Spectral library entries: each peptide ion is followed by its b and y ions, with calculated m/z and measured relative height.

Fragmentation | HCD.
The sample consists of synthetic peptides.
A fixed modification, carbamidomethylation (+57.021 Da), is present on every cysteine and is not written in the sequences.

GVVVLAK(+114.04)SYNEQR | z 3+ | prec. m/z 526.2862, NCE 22
```
157.097/19 (b2+)
175.119/2 (y1+)
256.166/29 (b3+)
303.178/4 (y2+)
355.167/1 (y5++)
355.234/10 (b4+)
398.683/3 (y6++)
432.220/3 (y3+)
468.318/5 (b5+)
519.752/20 (y7++)
539.355/2 (b6+)
546.263/12 (y4+)
555.270/49 (y8++)
611.812/100 (y9++)
661.347/83 (y10++)
701.870/2 (b12++)
709.326/5 (y5+)
710.881/69 (y11++)
781.493/1 (b7+)
796.358/15 (y6+)
1038.496/2 (y7+)
1109.533/3 (y8+)
```

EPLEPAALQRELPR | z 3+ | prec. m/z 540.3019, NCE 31
```
456.275/2 (y7++)
491.793/3 (y8++)
527.312/4 (y9++)
575.838/100 (y10++)
640.359/10 (y11++)
696.902/10 (y12++)
```

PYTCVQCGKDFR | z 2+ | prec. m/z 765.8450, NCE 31
```
175.119/8 (y1+)
261.123/29 (b2+)
322.187/100 (y2+)
362.171/20 (b3+)
437.214/9 (y3+)
505.248/2 (y8++)
522.202/12 (b4+)
565.309/2 (y4+)
585.263/8 (y9++)
621.270/6 (b5+)
622.331/12 (y5+)
635.787/30 (y10++)
717.319/17 (y11++)
749.329/5 (b6+)
782.361/22 (y6+)
909.359/2 (b7+)
910.420/34 (y7+)
1009.488/20 (y8+)
1094.476/2 (b9+)
1169.519/23 (y9+)
1209.503/18 (b10+)
1270.567/34 (y10+)
1433.630/7 (y11+)
```

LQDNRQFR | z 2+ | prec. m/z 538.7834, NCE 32
```
175.119/27 (y1+)
242.150/12 (b2+)
322.187/6 (y2+)
360.699/100 (y5++)
418.212/10 (y6++)
450.246/11 (y3+)
482.241/10 (y7++)
627.321/6 (b5+)
755.379/4 (b6+)
835.417/3 (y6+)
902.448/10 (b7+)
```

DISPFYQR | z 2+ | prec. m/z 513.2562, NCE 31
```
175.119/7 (y1+)
229.118/42 (b2+)
303.178/7 (y2+)
307.158/5 (y4++)
316.150/10 (b3+)
355.685/60 (y5++)
399.201/17 (y6++)
466.241/29 (y3+)
613.309/40 (y4+)
710.362/100 (y5+)
797.394/100 (y6+)
```

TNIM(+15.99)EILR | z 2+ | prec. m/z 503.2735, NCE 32
```
175.119/30 (y1+)
216.098/100 (b2+)
288.203/24 (y2+)
329.182/12 (b3+)
339.186/5 (y5++)
395.728/19 (y6++)
401.287/23 (y3+)
452.750/3 (y7++)
476.217/3 (b4+)
530.330/71 (y4+)
605.260/3 (b5+)
677.365/97 (y5+)
718.344/2 (b6+)
790.449/66 (y6+)
904.492/9 (y7+)
```

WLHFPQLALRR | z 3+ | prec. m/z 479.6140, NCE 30
```
175.119/11 (y1+)
300.171/4 (b2+)
427.272/45 (y7++)
437.230/9 (b3+)
500.806/61 (y8++)
515.341/2 (y4+)
569.336/100 (y9++)
625.878/27 (y10++)
853.537/10 (y7+)
```